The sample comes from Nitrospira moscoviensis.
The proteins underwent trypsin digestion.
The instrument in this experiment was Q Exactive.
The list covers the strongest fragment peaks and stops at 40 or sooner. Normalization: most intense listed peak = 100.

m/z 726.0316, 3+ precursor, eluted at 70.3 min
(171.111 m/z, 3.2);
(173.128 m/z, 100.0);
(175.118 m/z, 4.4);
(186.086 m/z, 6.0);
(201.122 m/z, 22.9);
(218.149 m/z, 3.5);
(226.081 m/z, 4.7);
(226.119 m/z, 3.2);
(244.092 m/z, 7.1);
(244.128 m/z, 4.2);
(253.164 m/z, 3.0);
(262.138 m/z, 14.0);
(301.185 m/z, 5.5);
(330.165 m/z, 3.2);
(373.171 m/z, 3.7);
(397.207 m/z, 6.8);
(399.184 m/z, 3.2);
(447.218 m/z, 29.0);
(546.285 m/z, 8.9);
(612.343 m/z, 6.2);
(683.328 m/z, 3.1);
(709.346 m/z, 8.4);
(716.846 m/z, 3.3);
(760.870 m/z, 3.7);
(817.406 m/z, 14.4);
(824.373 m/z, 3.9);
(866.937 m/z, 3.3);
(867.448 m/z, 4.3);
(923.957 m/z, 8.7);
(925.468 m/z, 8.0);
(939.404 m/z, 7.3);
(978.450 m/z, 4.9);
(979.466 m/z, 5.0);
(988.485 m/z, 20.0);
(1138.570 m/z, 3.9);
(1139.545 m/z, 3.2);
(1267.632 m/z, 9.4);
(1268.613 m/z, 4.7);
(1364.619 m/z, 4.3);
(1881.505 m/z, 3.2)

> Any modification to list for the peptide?
No, nothing to report.

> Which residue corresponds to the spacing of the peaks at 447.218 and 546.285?
The gap amounts to 99.067; the matching residue is valine (V) at residue mass 99.068.

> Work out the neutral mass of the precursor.
Applying (m/z − 1.00728) × 3 yields 2175.073 Da.

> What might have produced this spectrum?
SIENVLRPQSLDDYVGQDK (secure)

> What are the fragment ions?
a2 173.128
int. GQ 186.086
b2 201.122
int. EN-H2O 226.081
int. PQ 226.119
int. EN 244.092
y2-H2O 244.128
y2 262.138
b3 330.165
y3-NH3 373.171
y4 447.218
y5 546.285
y6 709.346
y13++ 760.870
y14++ 817.406
y7 824.373
y15++ 866.937
y16++ 923.957
y8 939.404
y17-H2O++ 979.466
y17++ 988.485
y12 1364.619

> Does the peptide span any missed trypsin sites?
No missed sites.

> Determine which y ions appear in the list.
y2, y4, y5, y6, y7, y8, y12, y13, y14, y15, y16 and y17.

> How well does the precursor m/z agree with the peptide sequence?
Error in ppm: -3.6 (calculated m/z 726.0342).

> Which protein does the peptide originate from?
Holliday junction branch migration complex subunit RuvB (ruvB, A0A0K2G7E4), residues 16 to 34.